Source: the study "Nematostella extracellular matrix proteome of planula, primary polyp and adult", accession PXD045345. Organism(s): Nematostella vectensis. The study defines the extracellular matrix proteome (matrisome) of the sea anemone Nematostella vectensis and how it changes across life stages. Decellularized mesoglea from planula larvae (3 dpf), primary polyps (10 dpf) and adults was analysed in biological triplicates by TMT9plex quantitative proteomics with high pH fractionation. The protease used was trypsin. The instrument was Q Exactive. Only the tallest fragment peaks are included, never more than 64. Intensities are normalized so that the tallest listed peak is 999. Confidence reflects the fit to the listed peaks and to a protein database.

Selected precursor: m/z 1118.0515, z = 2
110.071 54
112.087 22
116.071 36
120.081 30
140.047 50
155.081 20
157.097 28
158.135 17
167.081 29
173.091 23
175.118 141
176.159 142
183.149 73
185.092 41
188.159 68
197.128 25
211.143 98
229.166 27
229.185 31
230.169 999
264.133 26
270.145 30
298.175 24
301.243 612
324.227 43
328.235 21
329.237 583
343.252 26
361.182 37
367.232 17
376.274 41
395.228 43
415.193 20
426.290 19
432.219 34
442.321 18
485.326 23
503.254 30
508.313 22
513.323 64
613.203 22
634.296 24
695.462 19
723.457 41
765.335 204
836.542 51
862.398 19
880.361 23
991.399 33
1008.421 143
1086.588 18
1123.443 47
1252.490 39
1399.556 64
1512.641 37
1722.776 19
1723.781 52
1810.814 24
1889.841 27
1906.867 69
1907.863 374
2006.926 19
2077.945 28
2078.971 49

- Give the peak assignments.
  175.118 is y1 +R | 361.182 is y3 +GE | 432.219 is y4 +A | 503.254 is y5 +A | 634.296 is y6 +M | 765.335 is y7 +M | 880.361 is y8 +D | 1008.421 is y9 +Q | 1123.443 is y10 +D | 1252.490 is y11 +E | 1399.556 is y12 +F | 1512.641 is y13 +L | 1722.776 is y15 +PL | 1906.867 is y17 +PS | 329.237 is b1 +[TMT6plex]-V | 426.290 is b2 +P | 513.323 is b3 +S | 723.457 is b5 +PL | 836.542 is b6 +L | 415.193 is y4-NH3 | 991.399 is y9-NH3 | 1889.841 is y17-NH3 | 301.243 is a1 | 485.326 is a3 | 695.462 is a5 | 157.097 is internal PS-CO | 167.081 is internal PS-H2O | 183.149 is internal PL-CO | 185.092 is internal PS | 211.143 is internal PL | 298.175 is internal SPL | 324.227 is internal PLL | 395.228 is internal PSPL | 508.313 is internal PSPLL | 112.087 is imm R-NH3 | 120.081 is imm F | 230.169 is tag ion

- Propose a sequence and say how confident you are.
  1) [TMT6plex]-VPSPLLFEDQDMMAAGER | 0.99

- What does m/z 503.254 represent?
  Assignment for m/z 503.254: y5, i.e. the last 5 residues (AAGER), charge 1+.

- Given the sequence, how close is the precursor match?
  The m/z calculates to 1118.0530, so the error is -1.3 ppm.

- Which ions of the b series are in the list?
  b1, b2, b3, b5 and b6.